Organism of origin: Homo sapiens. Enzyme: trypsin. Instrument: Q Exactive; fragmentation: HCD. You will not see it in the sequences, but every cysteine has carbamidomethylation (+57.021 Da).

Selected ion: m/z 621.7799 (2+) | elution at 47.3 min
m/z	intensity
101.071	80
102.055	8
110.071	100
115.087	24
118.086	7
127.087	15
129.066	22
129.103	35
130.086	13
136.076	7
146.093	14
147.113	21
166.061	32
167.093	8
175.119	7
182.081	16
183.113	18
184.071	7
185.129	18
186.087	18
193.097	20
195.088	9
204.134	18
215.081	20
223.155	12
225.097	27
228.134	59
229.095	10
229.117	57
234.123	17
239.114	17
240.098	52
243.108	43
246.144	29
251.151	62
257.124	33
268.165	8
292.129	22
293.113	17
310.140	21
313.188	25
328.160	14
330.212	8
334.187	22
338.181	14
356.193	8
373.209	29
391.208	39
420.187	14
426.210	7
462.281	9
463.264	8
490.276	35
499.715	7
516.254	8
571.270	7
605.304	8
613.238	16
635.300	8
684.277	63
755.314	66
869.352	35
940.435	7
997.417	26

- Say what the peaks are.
  110.071 is Imm-H, 101.071 is Imm-Q, 755.314 is b7, 684.277 is b6, 251.151 is b2, 228.134 is y2-18, 229.117 is y2-17, 869.352 is b8, 257.124 is int AAN, 246.144 is y2, 997.417 is b9, 613.238 is b5, 338.181 is b3, 223.155 is a2, 356.193 is y3-18, 118.086 is y1

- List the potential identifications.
  IHSDCAANQQV - 0.99

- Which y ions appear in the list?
  y1 and y2.

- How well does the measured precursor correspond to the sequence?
  theoretical_mz=621.7802; error=-0.5 ppm.

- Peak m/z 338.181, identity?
  The ion observed at m/z 338.181 is b3. It represents the first 3 residues (IHS), charge 1+.

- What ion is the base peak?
  m/z 110.071 is labelled Imm-H, which refers to the immonium ion of histidine.